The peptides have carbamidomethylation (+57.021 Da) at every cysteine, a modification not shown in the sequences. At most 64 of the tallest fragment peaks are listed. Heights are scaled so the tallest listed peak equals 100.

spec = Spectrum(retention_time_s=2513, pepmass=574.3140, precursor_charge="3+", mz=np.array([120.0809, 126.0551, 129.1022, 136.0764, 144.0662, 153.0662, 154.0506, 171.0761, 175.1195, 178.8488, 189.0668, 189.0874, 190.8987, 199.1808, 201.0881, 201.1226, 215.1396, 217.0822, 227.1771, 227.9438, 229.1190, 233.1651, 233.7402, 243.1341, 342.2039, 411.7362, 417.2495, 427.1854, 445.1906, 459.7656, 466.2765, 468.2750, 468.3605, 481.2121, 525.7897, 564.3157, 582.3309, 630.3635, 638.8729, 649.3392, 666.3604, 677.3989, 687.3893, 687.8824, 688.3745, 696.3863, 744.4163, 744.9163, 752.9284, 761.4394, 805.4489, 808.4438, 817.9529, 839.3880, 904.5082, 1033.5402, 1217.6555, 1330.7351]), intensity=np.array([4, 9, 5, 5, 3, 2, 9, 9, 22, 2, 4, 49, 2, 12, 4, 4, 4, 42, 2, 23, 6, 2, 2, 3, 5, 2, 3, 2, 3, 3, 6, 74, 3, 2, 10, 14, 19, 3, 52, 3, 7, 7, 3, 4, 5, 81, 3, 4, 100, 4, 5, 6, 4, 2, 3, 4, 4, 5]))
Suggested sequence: SELDLLDIRAEYKR (confident, 99%)
Mods: none | Formula: C75H125N21O25 | Calculated mass: 1719.9155 Da | Precursor error: +2.7 ppm | Intensity explained: 78% | Bond coverage: 10 of 13 | Protein match: Annexin A11 (Anxa11, P97384) | Organism: Mus musculus | Neutral mass: 1719.920 Da | Order taken from the database: S1-E2, A10-E11, Y12-K13
Marked peaks: 175.1195 y1, 466.2765 y3, 666.3604 y5, 411.7362 y6^2+, 468.2750 y7^2+, 525.7897 y8^2+, 582.3309 y9^2+, 638.8729 y10^2+, 696.3863 y11^2+, 752.9284 y12^2+, 217.0822 b2, 445.1906 b4, 459.7656 y7-NH3^2+, 1033.5402 y8-NH3, 630.3635 y10-NH3^2+, 744.4163 y12-NH3^2+, 808.4438 y13-H2O^2+, 427.1854 b4-H2O, 189.0874 a2, 199.1808 internal LL-CO, 201.0881 internal AE, 201.1226 internal LD-CO, 215.1396 internal EL-CO, 227.1771 internal LL, 229.1190 internal LD, 243.1341 internal EL, 342.2039 internal LDL, 136.0764 imm(Y), 744.9163 y12-NH3^2+ 13C

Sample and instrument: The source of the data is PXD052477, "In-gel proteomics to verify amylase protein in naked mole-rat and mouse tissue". The study covers Mus musculus and Heterocephalus glaber. Sample details: extract: in-gel tryptic digest. Enzymatic digestion was performed using trypsin. Acquired on Orbitrap Exploris 480 with HCD.